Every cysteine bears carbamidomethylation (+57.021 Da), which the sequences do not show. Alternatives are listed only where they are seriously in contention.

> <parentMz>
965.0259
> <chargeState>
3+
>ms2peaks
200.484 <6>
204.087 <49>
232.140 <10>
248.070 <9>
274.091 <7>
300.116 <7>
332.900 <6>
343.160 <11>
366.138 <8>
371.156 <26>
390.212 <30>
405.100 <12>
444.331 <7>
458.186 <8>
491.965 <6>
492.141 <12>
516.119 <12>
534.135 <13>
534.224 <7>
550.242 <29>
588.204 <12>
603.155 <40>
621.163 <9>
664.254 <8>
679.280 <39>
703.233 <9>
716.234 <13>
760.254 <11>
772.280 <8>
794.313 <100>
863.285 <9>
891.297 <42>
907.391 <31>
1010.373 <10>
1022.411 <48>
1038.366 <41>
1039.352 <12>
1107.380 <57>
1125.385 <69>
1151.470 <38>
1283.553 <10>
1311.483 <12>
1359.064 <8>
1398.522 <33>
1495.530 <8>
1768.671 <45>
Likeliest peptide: DGYHDN[+0.9840]GMFSPSGESCEDIDECGTGR (very high, 98%)
Mods: deamidation on N6
Chemical formula: C114H165N33O50S3
Mass error: +0.5 ppm
Explained intensity: 74%
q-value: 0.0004
Protein: Protein kinase C-binding protein NELL2 (NELL2, Q99435)
Location: 585-610
Residues the ladder does not order: D1-D5, P11-E14, G23-T24, G25-R26
Peak labels: [(232.140, "y2 +GR"), (390.212, "y4 +GT"), (550.242, "y5 +C"), (679.280, "y6 +E"), (794.313, "y7 +D"), (907.391, "y8 +I"), (1022.411, "y9 +D"), (1151.470, "y10 +E"), (1311.483, "y11 +C"), (1398.522, "y12 +S"), (1768.671, "y16"), (588.204, "b5"), (703.233, "b6 +N[+0.9840]"), (760.254, "b7 +G"), (891.297, "b8 +M"), (1038.366, "b9 +F"), (1125.385, "b10 +S"), (1495.530, "b14"), (1107.380, "b10-H2O"), (863.285, "b16-NH3++"), (1010.373, "a9"), (248.070, "int(SC)"), (371.156, "int(PSGE)"), (458.186, "int(PSGES)"), (492.141, "int(SCED)")]

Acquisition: The sample analysed here came from Homo sapiens. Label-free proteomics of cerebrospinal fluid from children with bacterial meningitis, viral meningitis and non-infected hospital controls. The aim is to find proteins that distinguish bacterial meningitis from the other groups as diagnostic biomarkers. CSF 50 ul, RapigestSF denaturation, DTT reduction, IAM alkylation, overnight trypsin digestion, desalting; nanoLC (EASY-nLC 1000) Q Exactive Plus, 120 min gradient, DDA HCD. Recorded for this sample: material: cerebrospinal fluid. Protease for the digest: trypsin. Fragments with a clear isotope pattern were recalculated as singly charged ions.